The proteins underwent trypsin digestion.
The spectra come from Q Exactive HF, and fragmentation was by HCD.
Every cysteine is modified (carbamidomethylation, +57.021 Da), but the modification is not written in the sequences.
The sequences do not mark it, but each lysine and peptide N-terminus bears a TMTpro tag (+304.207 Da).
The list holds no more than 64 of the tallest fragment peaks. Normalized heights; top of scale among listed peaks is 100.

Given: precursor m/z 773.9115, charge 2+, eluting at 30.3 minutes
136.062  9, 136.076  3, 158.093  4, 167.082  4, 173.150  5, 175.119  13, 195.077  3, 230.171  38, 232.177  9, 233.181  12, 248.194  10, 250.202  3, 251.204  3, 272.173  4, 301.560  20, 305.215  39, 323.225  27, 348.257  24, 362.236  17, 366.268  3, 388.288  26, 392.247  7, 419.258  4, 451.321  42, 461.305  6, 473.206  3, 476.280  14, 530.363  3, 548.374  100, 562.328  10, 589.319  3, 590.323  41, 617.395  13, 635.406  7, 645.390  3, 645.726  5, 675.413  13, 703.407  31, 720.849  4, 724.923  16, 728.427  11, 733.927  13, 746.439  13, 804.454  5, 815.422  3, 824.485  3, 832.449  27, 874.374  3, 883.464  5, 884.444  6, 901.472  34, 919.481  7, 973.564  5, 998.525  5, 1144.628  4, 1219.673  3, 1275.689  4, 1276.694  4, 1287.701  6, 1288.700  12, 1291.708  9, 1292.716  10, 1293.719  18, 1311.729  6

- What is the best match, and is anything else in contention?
    GNNLES[Phospho]PK, probability 99%

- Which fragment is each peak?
  305.215 -> cleaved tag, 362.236 -> b1, 451.321 -> y1, 476.280 -> b2, 530.363 -> y2-H2O, 548.374 -> y2, 562.328 -> a3, 590.323 -> b3, 617.395 -> y3-H3PO4, 675.413 -> a4, 703.407 -> b4, 724.923 -> prec-H3PO4++, 746.439 -> y4-H3PO4, 804.454 -> a5, 815.422 -> b5-NH3, 832.449 -> b5, 901.472 -> b6-H3PO4, 973.564 -> y6-H3PO4, 998.525 -> b7-H3PO4

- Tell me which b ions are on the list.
  b1, b2, b3, b4 and b5.

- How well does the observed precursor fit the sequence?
  That is an error of +2.3 ppm, since the calculated m/z is 773.9097.